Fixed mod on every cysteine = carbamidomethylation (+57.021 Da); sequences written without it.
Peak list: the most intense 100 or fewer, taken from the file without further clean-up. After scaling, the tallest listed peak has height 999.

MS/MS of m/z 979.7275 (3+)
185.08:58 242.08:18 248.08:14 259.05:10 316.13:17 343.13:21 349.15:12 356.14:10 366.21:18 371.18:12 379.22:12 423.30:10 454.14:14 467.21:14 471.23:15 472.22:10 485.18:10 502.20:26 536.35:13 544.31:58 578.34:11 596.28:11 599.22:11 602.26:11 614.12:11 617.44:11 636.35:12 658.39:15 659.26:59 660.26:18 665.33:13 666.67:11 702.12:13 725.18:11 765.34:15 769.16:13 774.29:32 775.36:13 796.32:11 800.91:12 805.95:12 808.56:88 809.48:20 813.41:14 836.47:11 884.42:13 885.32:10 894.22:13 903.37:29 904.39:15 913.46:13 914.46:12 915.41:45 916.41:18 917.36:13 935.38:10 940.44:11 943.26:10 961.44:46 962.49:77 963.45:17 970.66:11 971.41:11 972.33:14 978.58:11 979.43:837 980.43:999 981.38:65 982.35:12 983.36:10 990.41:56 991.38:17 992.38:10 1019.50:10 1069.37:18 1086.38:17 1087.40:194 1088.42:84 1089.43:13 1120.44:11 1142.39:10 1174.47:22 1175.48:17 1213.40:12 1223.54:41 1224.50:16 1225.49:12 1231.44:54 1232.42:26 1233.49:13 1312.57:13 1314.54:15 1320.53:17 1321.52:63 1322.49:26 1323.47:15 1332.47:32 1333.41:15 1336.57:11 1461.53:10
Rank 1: EK[+8.0142]LQEEGGGS[+79.9663]DEEETGSPSEDGMQSAR[+10.0083]
How sure: 0.98
Not ruled out: none in contention
PTMs: a heavy SILAC label on K2, phosphorylation on S10 and a heavy SILAC label on R27
Precursor mass error: -0.5 ppm
Bonds covered: 17 of 26
Protein match: Periodic tryptophan protein 1 homolog (PWP1, Q13610)
Protein positions: 41-67
Species: Homo sapiens
Order taken from the database: E1-K2, Q4-E5, G7-E13, S25-A26
Peak labels:
185.08 y1
248.08 b2-H2O
343.13 y3
379.22 b3
454.14 y4-NH3
471.23 y4
544.31 y10²⁺
602.26 y5
636.35 b5
659.26 y6
660.26 y6 isotope
666.67 y13²⁺
765.34 b6
774.29 y7
775.36 y7 isotope
903.37 y8
904.39 y8 isotope
972.33 y9-H2O
990.41 y9
991.38 y9 isotope
1069.37 y10-H2O
1086.38 b10-NH3
1087.40 y10
1088.42 y10 isotope
1120.44 b11-H3PO4
1174.47 y11
1175.48 y11 isotope
1231.44 y12
1232.42 y12 isotope
1314.54 y13-H2O
1336.57 y25²⁺
1461.53 y14

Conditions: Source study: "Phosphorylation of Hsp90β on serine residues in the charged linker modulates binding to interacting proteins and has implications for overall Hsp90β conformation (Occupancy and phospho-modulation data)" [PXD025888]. The specimen is from Homo sapiens. The instrument was Orbitrap Fusion. Fragment masses are of low resolution, good to about 0.5 m/z.